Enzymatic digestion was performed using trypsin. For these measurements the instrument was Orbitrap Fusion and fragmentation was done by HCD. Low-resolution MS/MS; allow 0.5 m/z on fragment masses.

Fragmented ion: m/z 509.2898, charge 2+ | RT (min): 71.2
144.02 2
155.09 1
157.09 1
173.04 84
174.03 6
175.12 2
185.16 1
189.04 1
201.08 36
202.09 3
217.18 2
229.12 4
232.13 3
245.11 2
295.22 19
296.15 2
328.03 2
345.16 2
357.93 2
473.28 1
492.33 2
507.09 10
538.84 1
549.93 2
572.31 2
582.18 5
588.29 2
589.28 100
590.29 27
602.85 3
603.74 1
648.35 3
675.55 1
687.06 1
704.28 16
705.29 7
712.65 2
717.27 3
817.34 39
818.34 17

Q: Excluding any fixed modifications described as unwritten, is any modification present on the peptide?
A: No reportable modification.

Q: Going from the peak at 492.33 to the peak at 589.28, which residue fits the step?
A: The peaks are 96.95 apart, matching proline (P) with residue mass 97.05.

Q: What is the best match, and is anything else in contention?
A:
#1 TVIDPFIGR (99%)

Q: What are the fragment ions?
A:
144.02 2 ?
155.09 1 ?
157.09 1 ?
173.04 84 a_2
174.03 6 ?
175.12 2 ?
185.16 1 ?
189.04 1 ?
201.08 36 b_2
202.09 3 ?
217.18 2 ?
229.12 4 ?
232.13 3 y_2
245.11 2 ?
295.22 19 y_5++
296.15 2 ?
328.03 2 ?
345.16 2 ?
357.93 2 ?
473.28 1 ?
492.33 2 y_4
507.09 10 ?
538.84 1 ?
549.93 2 ?
572.31 2 ?
582.18 5 ?
588.29 2 ?
589.28 100 y_5
590.29 27 y_5 iso1
602.85 3 ?
603.74 1 ?
648.35 3 ?
675.55 1 ?
687.06 1 ?
704.28 16 y_6
705.29 7 y_6 iso1
712.65 2 ?
717.27 3 ?
817.34 39 y_7
818.34 17 y_7 iso1

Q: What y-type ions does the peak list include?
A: y2, y4, y5, y6 and y7.

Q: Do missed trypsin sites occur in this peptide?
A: No, none.

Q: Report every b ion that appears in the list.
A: b2.